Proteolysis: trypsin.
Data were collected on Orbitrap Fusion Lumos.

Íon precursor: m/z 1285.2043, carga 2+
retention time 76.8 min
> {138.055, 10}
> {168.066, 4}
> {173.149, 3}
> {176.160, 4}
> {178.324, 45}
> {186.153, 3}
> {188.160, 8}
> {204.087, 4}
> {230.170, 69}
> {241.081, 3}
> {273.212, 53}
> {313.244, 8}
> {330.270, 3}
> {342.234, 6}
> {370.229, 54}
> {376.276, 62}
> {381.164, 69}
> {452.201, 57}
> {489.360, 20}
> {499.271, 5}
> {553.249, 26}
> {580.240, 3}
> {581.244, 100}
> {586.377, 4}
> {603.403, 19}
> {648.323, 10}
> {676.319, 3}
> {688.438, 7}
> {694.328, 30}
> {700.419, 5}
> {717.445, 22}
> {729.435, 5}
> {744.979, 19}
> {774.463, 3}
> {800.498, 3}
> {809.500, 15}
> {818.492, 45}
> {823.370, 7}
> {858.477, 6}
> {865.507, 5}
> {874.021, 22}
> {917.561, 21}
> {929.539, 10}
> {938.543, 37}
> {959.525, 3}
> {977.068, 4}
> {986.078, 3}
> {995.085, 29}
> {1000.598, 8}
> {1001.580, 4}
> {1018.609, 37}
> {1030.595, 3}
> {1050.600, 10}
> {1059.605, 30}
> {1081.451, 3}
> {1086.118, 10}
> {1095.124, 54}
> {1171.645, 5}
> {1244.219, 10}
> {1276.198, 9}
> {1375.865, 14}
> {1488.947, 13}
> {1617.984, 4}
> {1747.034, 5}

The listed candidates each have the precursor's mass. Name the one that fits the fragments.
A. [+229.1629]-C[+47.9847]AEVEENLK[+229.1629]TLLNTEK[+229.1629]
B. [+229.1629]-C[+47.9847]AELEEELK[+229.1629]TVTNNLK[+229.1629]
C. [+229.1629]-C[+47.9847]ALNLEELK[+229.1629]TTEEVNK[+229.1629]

Option B, [+229.1629]-C[+47.9847]AELEEELK[+229.1629]TVTNNLK[+229.1629]. The number of matched b and y ions is 7 for A, 25 for B and 5 for C.

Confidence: probable, 90%
Ion assignments: 581.244 = b3, 381.164 = b1, 230.170 = tag ion, 376.276 = y1, 452.201 = b2, 1095.124 = y15++, 818.492 = y5, 938.543 = y12++, 1018.609 = y7, 1059.605 = y14++, 694.328 = b4, 995.085 = y13++, 553.249 = a3, 874.021 = y11++, 717.445 = y4, 917.561 = y6, 489.360 = y2, 603.403 = y3, 744.979 = y9++, 809.500 = y10++, 1375.865 = y8, 1488.947 = y9, 1086.118 = y15-H2O++, 1050.600 = y14-H2O++, 929.539 = y12-H2O++, 1276.198 = p-H2O++, 1000.598 = y7-H2O, 688.438 = y8++, 823.370 = b5, 865.507 = y11-NH3++, 700.419 = y4-NH3, 729.435 = int EELK[+229.1629], 1747.034 = y11, 1617.984 = y10, 586.377 = y3-NH3, 1001.580 = y7-NH3, 986.078 = y13-H2O++, 676.319 = b4-H2O, 1081.451 = b7